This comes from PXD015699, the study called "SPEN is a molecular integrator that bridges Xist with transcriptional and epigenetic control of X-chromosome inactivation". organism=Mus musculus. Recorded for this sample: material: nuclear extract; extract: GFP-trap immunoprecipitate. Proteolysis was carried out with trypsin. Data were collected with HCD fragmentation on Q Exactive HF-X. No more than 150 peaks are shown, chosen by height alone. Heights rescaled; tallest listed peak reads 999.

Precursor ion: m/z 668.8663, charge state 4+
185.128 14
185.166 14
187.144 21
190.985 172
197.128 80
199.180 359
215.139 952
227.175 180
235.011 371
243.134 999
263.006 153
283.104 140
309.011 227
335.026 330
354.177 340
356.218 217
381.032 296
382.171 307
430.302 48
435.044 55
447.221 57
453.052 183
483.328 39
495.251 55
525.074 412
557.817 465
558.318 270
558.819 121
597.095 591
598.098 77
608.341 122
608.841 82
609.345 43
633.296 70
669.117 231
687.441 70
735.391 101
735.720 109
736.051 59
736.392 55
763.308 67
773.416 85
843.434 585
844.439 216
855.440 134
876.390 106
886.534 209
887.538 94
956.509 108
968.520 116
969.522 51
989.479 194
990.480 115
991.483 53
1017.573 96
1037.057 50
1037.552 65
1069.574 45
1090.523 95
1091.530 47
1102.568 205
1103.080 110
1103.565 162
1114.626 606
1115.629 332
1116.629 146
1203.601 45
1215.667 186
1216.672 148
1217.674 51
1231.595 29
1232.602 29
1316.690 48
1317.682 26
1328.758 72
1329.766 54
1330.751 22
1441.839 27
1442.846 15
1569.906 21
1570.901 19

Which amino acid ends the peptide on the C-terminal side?
The residue is lysine (K).

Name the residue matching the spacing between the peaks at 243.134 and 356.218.
Peak-to-peak difference 113.084; matches leucine or isoleucine (L/I), residue mass 113.084.

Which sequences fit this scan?
1. LELIMDEMKQILTPMAQKEAVIK (99%)

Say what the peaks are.
y4 430.302, y6 687.441, y8 886.534, y9 1017.573, y10 1114.626, y10++ 557.817, y11 1215.667, y11++ 608.341, y12 1328.758, y13 1441.839, y14 1569.906, y18++ 1037.057, y19++ 1102.568, y19+++ 735.391, b2 243.134, b3 356.218, b10 1231.595, a2 215.139, a10 1203.601, internal LI-CO 199.180, internal LI 227.175, internal KQIL 483.328, y10++ iso1 558.318, y10++ iso2 558.819, y11++ iso1 608.841, y11++ iso2 609.345, y19+++ iso1 735.720, y19+++ iso2 736.051, y19+++ iso3 736.392, y8 iso1 887.538, y18++ iso1 1037.552, y10 iso1 1115.629, y10 iso2 1116.629, y11 iso1 1216.672, y11 iso2 1217.674, b10 iso1 1232.602, y12 iso1 1329.766, y13 iso1 1442.846, y14 iso1 1570.901

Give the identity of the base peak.
mz=243.134; ion=b2; description=the first 2 residues (LE), charge 1+

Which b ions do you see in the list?
b2, b3 and b10.